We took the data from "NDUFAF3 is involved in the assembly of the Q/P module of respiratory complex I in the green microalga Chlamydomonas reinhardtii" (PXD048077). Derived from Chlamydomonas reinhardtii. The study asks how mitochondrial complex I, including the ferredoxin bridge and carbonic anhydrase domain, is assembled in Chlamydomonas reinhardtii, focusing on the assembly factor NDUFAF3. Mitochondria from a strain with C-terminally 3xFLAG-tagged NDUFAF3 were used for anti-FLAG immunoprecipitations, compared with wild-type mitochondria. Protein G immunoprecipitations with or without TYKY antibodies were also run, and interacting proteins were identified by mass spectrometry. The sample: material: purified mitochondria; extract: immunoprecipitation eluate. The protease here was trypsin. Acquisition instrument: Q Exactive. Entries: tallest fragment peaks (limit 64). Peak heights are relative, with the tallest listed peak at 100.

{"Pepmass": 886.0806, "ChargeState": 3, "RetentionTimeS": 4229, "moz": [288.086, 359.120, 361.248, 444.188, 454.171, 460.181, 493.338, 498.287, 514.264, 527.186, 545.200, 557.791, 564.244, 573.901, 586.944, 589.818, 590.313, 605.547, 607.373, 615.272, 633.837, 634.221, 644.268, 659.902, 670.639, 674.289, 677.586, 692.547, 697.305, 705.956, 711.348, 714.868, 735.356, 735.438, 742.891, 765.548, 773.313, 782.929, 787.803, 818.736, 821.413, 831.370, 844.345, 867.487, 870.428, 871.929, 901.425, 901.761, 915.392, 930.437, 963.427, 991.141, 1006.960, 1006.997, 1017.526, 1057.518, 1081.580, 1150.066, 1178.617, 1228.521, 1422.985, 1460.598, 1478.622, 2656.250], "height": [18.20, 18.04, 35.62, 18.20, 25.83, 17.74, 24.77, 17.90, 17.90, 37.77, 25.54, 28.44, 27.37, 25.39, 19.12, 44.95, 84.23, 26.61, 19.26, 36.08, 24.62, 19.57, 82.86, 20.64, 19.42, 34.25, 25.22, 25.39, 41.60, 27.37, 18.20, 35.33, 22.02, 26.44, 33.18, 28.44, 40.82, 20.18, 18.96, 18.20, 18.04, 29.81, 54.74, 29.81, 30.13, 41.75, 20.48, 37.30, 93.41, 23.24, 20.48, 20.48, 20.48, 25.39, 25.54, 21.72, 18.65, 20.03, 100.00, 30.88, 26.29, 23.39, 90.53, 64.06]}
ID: N[Deamidated]GDAWVEAAGQQYSPSQMGAFVLTK (high, 98%)
Modified residues: deamidation on N1; Calculated monoisotopic mass: 2655.2275 Da; Error: -2.8 ppm; Backbone bonds with an ion: 13 of 24; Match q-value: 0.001; Source protein: Uncharacterized protein (CHLRE_09g393200v5, A0A2K3DDD4); Protein positions: 136-160
Identified fragments: b3 at 288.086 | b4 at 359.120 | y3 at 361.248 | b5-18 at 527.186 | b5 at 545.200 | y11^2+ at 589.818 | y5 at 607.373 | b6 at 644.268 | y13^2+ at 714.868 | y7 at 735.438 | b7 at 773.313 | b8 at 844.345 | b9 at 915.392 | y19^2+ at 1006.997 | y10 at 1081.580 | y11 at 1178.617 | b12 at 1228.521 | b14-18 at 1460.598 | b14 at 1478.622 | parent at 2656.250